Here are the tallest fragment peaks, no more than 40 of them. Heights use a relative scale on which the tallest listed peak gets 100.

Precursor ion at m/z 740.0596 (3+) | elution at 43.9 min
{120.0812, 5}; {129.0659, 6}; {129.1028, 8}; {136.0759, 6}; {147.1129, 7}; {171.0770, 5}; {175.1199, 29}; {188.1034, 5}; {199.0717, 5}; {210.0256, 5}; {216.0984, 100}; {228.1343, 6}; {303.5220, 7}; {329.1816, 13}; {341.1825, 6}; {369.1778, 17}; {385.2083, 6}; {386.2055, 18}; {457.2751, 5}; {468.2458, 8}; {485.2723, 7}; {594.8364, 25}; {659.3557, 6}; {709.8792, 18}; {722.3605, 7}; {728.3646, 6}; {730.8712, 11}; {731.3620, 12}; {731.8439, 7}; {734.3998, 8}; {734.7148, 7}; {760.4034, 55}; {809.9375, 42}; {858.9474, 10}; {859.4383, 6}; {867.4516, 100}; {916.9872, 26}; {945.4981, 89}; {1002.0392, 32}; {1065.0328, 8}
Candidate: TNLGVDVTTEPLPHANRLDR
P(correct): 0.99
Not ruled out: none in contention
Mods: none; Elemental formula: C94H156N30O32; Share of listed intensity explained: 82%; Bond coverage: 10 of 19; Source protein: Peptide ABC transporter substrate-binding protein (KB449_21935, A0ABT6TL90); Protein positions: 433-452
Marked peaks: 175.1199 y1; 188.1034 a2; 199.0717 b2-NH3; 216.0984 b2; 228.1343 NL internal; 329.1816 b3; 369.1778 b4-NH3; 385.2083 LGVD internal; 386.2055 b4; 457.2751 a5; 468.2458 b5-NH3; 485.2723 b5; 594.8364 y10(2+); 659.3557 y11(2+); 709.8792 y12(2+); 760.4034 y13(2+); 809.9375 y14(2+); 867.4516 y15(2+); 916.9872 y16(2+); 945.4981 y17(2+); 1002.0392 y18(2+)

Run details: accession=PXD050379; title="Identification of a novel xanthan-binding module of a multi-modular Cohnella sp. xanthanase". Material from Cohnella sp. was analysed. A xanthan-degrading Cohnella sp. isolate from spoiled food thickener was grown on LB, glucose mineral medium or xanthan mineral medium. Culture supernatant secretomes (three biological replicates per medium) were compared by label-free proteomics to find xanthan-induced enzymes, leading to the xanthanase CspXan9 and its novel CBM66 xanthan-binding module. The sample: strain: 56 VKM B-36720; genome: JAZDQE000000000; material: culture supernatant (secretome); extract: in-gel tryptic digest. The digestion used trypsin. Fragmentation was carried out by HCD, with Q Exactive HF as the instrument.